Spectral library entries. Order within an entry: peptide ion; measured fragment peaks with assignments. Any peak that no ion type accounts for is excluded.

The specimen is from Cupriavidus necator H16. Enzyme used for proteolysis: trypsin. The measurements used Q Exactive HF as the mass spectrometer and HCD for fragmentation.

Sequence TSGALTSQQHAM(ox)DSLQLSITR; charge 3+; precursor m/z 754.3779
161.09 360 a2
171.08 173 b2-H2O
189.09 263 b2
216.10 206 int(SQ)
228.10 400 b3-H2O
246.11 292 b3
289.15 175 a4
299.14 130 b4-H2O
317.15 408 b4
402.24 89 a5
412.22 134 b5-H2O
430.23 131 b5
476.28 201 y4
589.37 151 y5
694.35 167 y12++
717.43 149 y6
749.37 106 y13-H2O++
813.90 89 y14-NH3++
833.93 137 y15-CH4SO++
865.93 486 y15++
884.45 309 y16-CH4SO++
907.94 122 y16-NH3++
916.45 999 y16++
917.54 137 y8
940.99 190 y17-CH4SO++
972.99 508 y17++
1005.03 232 y19-CH4SO++
1008.52 104 y18++
1032.57 135 y9
1037.02 401 y19++
1115.61 110 y10-CH4SO
1179.61 117 y10
1186.64 99 y11-CH4SO
1250.65 214 y11
1387.70 114 y12
Reliability: secure, 99%

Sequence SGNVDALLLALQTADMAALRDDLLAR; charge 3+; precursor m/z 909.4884
259.10 309 b3
330.18 128 a4
358.17 110 b4
472.32 201 y4
473.20 85 b5
527.21 93 b6-NH3
544.24 113 b6
587.35 101 y5
622.84 251 y11++
640.29 114 b7-NH3
657.32 165 b7
753.38 91 b8-NH3
766.40 128 y14++
770.40 124 b8
821.92 86 y15-NH3++
830.43 210 y15++
886.97 477 y16++
922.49 922 y17++
979.03 999 y18++
1035.57 891 y19++
1092.11 463 y20++
1127.63 389 y21++
1185.15 678 y22++
1234.68 88 y23++
1244.68 74 y11
Reliability: secure, 99%

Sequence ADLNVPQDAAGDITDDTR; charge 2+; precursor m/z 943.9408
186.12 34 int(NV-CO)
214.12 32 int(NV)
226.12 40 int(PQ)
228.13 111 int(LN)
276.17 167 y2
286.14 22 int(GDI)
300.16 60 b3
327.20 25 int(LNV)
341.15 37 int(PQD)
343.16 42 int(DLN)
386.20 20 a4
391.19 44 y3
396.19 25 b4-H2O
397.17 20 b4-NH3
412.18 28 int(PQDA)
414.20 223 b4
442.23 30 int(DLNV)
485.27 90 a5
496.24 69 b5-NH3
513.27 206 b5
607.27 40 y5
687.81 196 y13++
720.35 73 y6
737.35 26 y14++
892.40 90 y8
963.44 80 y9
1034.47 96 y10
1149.50 78 y11
1277.56 26 y12
1356.60 27 y13-H2O
1357.60 28 y13-NH3
1374.61 999 y13
1473.68 30 y14
Reliability: secure, 99%